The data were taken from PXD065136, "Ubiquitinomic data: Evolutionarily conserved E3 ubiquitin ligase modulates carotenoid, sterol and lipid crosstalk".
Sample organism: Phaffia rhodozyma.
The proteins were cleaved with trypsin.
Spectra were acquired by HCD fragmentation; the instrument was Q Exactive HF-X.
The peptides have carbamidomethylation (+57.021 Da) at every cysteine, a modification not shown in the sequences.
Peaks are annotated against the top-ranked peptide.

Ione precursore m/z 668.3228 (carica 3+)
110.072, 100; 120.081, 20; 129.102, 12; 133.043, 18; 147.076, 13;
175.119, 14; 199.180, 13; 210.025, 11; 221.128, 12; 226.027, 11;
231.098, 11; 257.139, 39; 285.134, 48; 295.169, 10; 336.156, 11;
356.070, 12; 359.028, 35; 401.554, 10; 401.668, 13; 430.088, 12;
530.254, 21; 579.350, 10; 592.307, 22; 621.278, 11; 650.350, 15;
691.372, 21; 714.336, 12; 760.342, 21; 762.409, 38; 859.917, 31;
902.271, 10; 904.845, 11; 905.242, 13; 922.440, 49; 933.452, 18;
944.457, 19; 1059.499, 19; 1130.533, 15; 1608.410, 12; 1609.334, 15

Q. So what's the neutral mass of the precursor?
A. Taking the proton mass 1.00728 off the m/z and then multiplying by 3 gives 2001.947 Da.

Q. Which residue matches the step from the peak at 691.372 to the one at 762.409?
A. The difference is 71.037, which corresponds to alanine (A), residue mass 71.037.

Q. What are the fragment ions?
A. {"immonium H": 110.072, "y8": 922.440, "b2": 285.134, "a2": 257.139, "y7": 762.409, "y15++": 859.917, "y5": 592.307, "b6": 760.342, "y9++": 530.254, "y6": 691.372, "immonium F": 120.081, "b8": 944.457, "y9": 1059.499, "y16++": 933.452, "immonium C(cam)": 133.043, "y10": 1130.533, "y1": 175.119, "b10++": 621.278}

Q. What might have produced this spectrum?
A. HFAQFEIAHCAVTSTQR
Conf.: 0.99

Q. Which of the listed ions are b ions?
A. b2, b6, b8 and b10.

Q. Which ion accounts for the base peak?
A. m/z 110.072 is identified as immonium H, representing the immonium ion of histidine.